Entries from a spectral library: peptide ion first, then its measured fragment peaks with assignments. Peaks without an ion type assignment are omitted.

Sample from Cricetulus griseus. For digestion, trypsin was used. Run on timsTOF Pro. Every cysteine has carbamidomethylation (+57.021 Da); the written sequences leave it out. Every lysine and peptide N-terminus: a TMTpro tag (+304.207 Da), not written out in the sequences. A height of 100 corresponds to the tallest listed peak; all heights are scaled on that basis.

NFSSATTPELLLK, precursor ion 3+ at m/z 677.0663
[120.082,100] [immonium F]
[305.214,13] [cleaved tag]
[340.189,13] [PEL internal]
[419.253,22] [b1]
[451.320,71] [y1]
[538.331,13] [a2]
[564.402,64] [y2]
[566.325,32] [b2]
[635.342,17] [b3-H2O]
[653.356,24] [b3]
[722.375,34] [b4-H2O]
[740.389,56] [b4]
[783.429,19] [a5]
[790.571,24] [y4]
[811.428,50] [b5]
[894.463,27] [b6-H2O]
[912.472,40] [b6]
[919.614,12] [y5]
[995.512,35] [b7-H2O]
[1013.522,16] [b7]
[1016.662,25] [y6]
Match confidence: 0.99

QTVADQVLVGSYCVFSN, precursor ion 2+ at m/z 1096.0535
[120.081,31] [immonium F]
[136.077,52] [immonium Y]
[367.167,8] [y3]
[626.259,11] [y5]
[633.386,9] [b3]
[704.417,8] [b4]
[933.372,15] [y8]
[947.526,12] [b6]
[1032.438,9] [y9]
[1046.588,22] [b7]
[1159.662,100] [b8]
[1258.723,17] [b9]
[1315.763,26] [b10]
[1548.829,9] [b12-NH3]
Match confidence: 0.99

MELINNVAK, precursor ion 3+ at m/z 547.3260
[408.259,7] [a1]
[436.253,19] [b1]
[451.319,37] [y1]
[522.354,47] [y2]
[537.304,22] [a2]
[565.295,90] [b2]
[621.421,15] [y3]
[650.386,39] [a3]
[678.378,100] [b3]
[791.461,6] [b4]
Match confidence: 0.99